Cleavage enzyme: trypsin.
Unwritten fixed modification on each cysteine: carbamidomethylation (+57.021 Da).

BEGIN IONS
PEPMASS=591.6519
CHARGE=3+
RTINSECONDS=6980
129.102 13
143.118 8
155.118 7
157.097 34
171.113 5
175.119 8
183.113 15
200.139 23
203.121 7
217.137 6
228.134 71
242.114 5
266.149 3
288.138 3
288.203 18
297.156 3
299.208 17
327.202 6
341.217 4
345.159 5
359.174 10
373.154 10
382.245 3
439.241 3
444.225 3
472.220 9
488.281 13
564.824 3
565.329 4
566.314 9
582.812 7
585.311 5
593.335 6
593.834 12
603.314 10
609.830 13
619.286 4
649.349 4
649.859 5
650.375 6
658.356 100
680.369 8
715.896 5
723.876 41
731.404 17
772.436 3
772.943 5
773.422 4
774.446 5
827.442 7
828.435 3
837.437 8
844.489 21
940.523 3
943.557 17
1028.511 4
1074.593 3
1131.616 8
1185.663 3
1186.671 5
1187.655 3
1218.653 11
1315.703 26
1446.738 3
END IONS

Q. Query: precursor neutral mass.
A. By the relation M = (m/z − 1.00728) × 3, M is 1771.934 Da.

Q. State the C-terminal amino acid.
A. R, arginine.

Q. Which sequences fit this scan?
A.
1. VGAVMPSGMVIKDAELR - 99%

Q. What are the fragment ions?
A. a2 129.102, internal AV-CO 143.118, b2 157.097, internal AV 171.113, y1 175.119, a3 200.139, b3 228.134, internal PSG 242.114, internal GMV 288.138, y2 288.203, a4 299.208, b4 327.202, internal GAVM 359.174, internal MPSG 373.154, internal PSGMV 472.220, y4 488.281, y10 2+ 566.314, internal PSGMVI 585.311, y5 603.314, y11 2+ 609.830, y12-H2O 2+ 649.349, y12 2+ 658.356, y13 2+ 723.876, y6 731.404, y16-H2O 2+ 828.435, y16 2+ 837.437, y7 844.489, y8 943.557, y9 1074.593, y10 1131.616, y11 1218.653, y12 1315.703, y13 1446.738

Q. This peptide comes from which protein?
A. tRNA-binding domain-containing protein (pheT_3, A0A0Z0XGB4), residues 156 to 172 (not unique: other genes encoding it, 4).

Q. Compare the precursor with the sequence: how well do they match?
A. Expected m/z 591.6514; deviation +0.8 ppm.

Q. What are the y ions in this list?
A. y1, y2, y4, y5, y6, y7, y8, y9, y10, y11, y12, y13 and y16.